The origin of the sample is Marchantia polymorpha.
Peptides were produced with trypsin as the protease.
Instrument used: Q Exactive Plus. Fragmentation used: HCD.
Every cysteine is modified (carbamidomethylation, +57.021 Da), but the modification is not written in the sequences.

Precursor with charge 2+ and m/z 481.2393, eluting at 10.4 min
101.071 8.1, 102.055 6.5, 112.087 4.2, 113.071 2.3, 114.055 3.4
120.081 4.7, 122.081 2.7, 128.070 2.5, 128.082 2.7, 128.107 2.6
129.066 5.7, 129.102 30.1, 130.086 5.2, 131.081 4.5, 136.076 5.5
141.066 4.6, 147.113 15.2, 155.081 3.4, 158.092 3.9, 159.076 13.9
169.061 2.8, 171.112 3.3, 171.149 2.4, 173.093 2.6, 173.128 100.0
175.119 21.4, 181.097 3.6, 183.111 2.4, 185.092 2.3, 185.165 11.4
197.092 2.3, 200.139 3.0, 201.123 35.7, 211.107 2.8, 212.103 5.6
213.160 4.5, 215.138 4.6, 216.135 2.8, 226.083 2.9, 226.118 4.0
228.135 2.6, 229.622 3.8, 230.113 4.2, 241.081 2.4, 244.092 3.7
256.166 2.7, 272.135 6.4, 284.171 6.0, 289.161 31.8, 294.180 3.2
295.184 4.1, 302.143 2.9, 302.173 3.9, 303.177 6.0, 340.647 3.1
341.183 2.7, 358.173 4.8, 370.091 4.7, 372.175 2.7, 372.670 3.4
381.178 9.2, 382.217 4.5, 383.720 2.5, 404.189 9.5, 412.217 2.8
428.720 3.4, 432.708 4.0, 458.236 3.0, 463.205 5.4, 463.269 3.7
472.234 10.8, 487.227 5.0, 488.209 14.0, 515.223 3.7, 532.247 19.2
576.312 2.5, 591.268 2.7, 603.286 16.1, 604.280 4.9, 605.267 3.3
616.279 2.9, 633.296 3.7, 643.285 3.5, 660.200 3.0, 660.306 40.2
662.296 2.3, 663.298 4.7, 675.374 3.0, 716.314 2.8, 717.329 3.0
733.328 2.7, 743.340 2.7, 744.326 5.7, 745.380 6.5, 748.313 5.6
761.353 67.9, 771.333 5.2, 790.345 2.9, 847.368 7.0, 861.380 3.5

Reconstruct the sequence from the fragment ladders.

The precursor at m/z 481.2393 with charge 2+ has a neutral mass of 960.464 Da.

y series, reading in from the C-terminus, initial value water plus a proton (19.018):
y1 175.119: +156.101 = R
y2 289.161: +114.042 = N
y3 404.189: +115.028 = D
y4 532.247: +128.058 = Q
y5 603.286: +71.039 = A
y6 660.306: +57.020 = G
y7 761.353: +101.047 = T
Delta mass, final y ion to intact peptide (MH+): 200.12 = tentatively L/I + S, or T + V, order unknown

b series, read from the N-terminus, beginning at a proton (1.007):
b2 201.123: +200.116 = tentatively L/I + S, or T + V, order unknown
b3 302.173: +101.050 = T

From these steps alone: [gap 200.116]TGAQDNR.

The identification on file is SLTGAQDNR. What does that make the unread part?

200.116: SL, 200.116 by calculation
Total: 960.462 Da calculated, 960.464 Da from the precursor.

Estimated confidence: 0.99
Peak annotations: 101.071: immonium Q, 112.087: immonium R-NH3, 129.066: internal-GA, 131.081: internal-TG-CO, 141.066: internal-TG-H2O, 158.092: y1-NH3, 159.076: internal-TG, 173.128: a2, 175.119: y1, 183.111: b2-H2O, 201.123: b2, 212.103: internal-TGA-H2O, 215.138: internal-LT, 230.113: internal-TGA, 244.092: internal-QD, 272.135: y2-NH3, 289.161: y2, 302.143: y5++, 302.173: b3, 341.183: b4-H2O, 358.173: internal-TGAQ, 372.175: y7-H2O++, 372.670: y7-NH3++, 381.178: y7++, 404.189: y3, 412.217: b5-H2O, 428.720: y8-H2O++, 472.234: precursor-H2O++, 515.223: y4-NH3, 532.247: y4, 603.286: y5, 643.285: y6-NH3, 660.306: y6, 743.340: y7-H2O, 744.326: y7-NH3, 761.353: y7